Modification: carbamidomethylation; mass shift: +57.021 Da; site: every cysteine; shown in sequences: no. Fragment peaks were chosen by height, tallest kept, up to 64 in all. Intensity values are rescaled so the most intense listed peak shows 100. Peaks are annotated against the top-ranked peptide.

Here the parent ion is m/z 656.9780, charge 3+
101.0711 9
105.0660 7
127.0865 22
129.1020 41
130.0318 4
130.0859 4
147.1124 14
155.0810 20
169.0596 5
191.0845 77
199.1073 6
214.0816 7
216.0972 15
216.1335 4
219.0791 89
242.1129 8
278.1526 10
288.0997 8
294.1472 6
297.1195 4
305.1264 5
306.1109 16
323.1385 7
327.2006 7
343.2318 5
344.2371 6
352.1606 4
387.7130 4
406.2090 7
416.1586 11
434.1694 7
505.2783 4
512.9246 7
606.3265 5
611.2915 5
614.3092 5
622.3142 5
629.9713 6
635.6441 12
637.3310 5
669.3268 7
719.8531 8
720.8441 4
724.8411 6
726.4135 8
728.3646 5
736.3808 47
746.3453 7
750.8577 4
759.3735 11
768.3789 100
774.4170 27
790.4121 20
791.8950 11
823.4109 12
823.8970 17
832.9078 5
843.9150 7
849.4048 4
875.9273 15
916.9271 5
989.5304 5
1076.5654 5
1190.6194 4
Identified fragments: 147.1124 = y1 +K, 278.1526 = y2 +M, 406.2090 = y3 +Q, 505.2783 = y4 +V, 606.3265 = y5 +T, 774.4170 = y7 +PA, 387.7130 = y7++, 1076.5654 = y10 +SSK, 1190.6194 = y11 +N, 669.3268 = y12++ +M(ox), 719.8531 = y13++ +T, 768.3789 = y14++ +P, 875.9273 = y16++ +SQ, 219.0791 = b2 +M(ox)A, 306.1109 = b3 +S, 434.1694 = b4 +Q, 129.1020 = y1-H2O, 130.0859 = y1-NH3, 637.3310 = y12-CH4SO++, 736.3808 = y14-CH4SO++, 759.3735 = y14-H2O++, 823.4109 = y15-H2O++, 823.8970 = y15-NH3++, 155.0810 = b2-CH4SO, 242.1129 = b3-CH4SO, 288.0997 = b3-H2O, 416.1586 = b4-H2O, 191.0845 = a2, 635.6441 = precursor-CH4SO+++, 199.1073 = int(PT), 216.0972 = int(SQ), 216.1335 = int(SK), 101.0711 = Q immonium
Proposed peptides:
- M(ox)ASQPTM(ox)NSSKPATVQMK (99%)
Modifications: oxidation on M1 and oxidation on M7
Molecular formula: C79H137N23O29S3
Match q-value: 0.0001
Protein: Uncharacterized protein (AXG93_1860s1430, A0A176VFV6)
Order not shown by the fragments: M1-A2, S9-K11, P12-A13

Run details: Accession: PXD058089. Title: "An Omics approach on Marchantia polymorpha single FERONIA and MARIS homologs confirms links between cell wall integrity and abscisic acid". The material is from Marchantia polymorpha. The sample: run type: fraction series; material: thallus with rhizoids; pooled conditions: Tak-1, Tak-2, Mpfer-1, Mpmri-1; extract: strong cation exchange fractionation; fraction: SCX fraction 5. enzyme=trypsin. Instrument = Q Exactive Plus; fragmentation = HCD.